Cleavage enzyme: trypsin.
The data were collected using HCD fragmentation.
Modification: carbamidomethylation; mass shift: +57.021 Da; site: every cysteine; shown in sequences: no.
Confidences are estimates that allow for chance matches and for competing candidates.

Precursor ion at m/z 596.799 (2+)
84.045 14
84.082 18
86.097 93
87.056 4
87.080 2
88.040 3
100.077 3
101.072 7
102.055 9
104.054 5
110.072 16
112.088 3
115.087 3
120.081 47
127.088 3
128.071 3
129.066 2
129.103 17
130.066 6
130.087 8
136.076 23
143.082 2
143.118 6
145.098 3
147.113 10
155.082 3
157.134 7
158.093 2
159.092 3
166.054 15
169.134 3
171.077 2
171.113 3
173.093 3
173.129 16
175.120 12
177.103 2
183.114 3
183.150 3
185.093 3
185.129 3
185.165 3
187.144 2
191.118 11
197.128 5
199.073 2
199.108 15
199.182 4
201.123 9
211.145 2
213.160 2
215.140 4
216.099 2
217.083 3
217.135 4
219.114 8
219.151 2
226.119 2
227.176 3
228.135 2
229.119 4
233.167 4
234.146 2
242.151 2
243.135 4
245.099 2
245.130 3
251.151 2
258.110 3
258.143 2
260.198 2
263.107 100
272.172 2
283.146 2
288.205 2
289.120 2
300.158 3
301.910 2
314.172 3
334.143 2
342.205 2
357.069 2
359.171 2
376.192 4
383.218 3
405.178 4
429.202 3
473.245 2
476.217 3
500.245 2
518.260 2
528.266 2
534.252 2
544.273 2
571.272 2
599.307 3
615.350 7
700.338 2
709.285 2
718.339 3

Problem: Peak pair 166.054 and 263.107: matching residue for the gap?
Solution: Gap of 97.053 observed, consistent with residue mass 97.053 for proline (P).

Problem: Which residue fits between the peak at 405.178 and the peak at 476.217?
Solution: Subtraction gives 71.039, which matches the residue mass of alanine (A) (71.037).

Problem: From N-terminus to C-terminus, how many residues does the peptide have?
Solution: 11 amino acid residues.

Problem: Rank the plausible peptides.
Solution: AFADALEVIPM[+15.9949]
Confidence: confident, 99%

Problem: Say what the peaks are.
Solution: y1 166.054; y2 263.107; y3 376.192; b2 219.114; b4 405.178; b5 476.217; b7 718.339; y2-CH4SO 199.108; b7-H2O 700.338; a2 191.118; int(AL-CO) 157.134; int(IP-CO) 183.150; int(AL) 185.129; int(VI-CO) 185.165; int(EV-CO) 201.123; int(IP) 211.145; int(VI) 213.160; int(LE-CO) 215.140; int(EV) 229.119; int(LE) 243.135; int(ADA) 258.110; int(DAL) 300.158; int(ALE) 314.172; int(FAD) 334.143; int(LEV) 342.205; int(DALE) 429.202; imm(E-H2O) 84.045; imm(L/I) 86.097; imm(D) 88.040; imm(E) 102.055; imm(M) 104.054; imm(F) 120.081

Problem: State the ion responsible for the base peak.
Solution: The peak at m/z 263.107 is assigned to y2, which represents the last 2 residues (PM), charge 1+.

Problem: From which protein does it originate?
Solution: T-complex protein 1 subunit epsilon (CCT5, P48643), residues 450 to 460.

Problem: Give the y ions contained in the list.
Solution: y1, y2 and y3.